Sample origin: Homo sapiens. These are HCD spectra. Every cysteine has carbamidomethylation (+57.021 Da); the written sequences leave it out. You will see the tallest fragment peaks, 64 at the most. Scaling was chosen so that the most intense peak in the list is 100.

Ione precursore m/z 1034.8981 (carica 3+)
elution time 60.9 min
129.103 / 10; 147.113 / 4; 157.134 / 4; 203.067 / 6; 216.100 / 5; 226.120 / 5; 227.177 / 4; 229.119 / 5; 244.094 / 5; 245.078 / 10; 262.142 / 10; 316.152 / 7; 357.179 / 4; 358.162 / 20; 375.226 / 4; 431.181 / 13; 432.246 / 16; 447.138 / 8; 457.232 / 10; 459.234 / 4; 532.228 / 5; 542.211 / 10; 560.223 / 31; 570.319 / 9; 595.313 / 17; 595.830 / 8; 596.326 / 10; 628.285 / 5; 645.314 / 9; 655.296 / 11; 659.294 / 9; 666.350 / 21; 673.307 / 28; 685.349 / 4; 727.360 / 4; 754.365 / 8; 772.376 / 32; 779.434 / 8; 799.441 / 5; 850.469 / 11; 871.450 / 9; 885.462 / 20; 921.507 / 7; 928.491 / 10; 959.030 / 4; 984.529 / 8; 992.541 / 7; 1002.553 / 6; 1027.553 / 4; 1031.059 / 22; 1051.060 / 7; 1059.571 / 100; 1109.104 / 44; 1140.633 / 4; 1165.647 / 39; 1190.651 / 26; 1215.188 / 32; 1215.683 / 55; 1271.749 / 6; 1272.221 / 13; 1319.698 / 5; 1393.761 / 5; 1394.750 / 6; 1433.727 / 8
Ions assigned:
203.067	b2+ +SD
316.152	b3+ +I
431.181	b4+ +D
560.223	b5+ +E
673.307	b6+ +I
772.376	b7+ +V
885.462	b8+ +L
984.529	b9+ +V
542.211	b5-H2O+
655.296	b6-H2O+
754.365	b7-H2O+
532.228	a5+
645.314	a6+
358.162	internal IDE
457.232	internal DEIV
Top candidate: SDIDEIVLVGGSTRIPKIQQLVKEFFNG
Match confidence: 90%
PTMs: none
Molecular formula: C140H228N36O43
Calculated mass: 3101.6761 Da
Mass error: -1.2 ppm
Intensity explained: 26%
Protein's organism: Homo sapiens
Order not fixed by the main ion series: S1-D2, G10-G28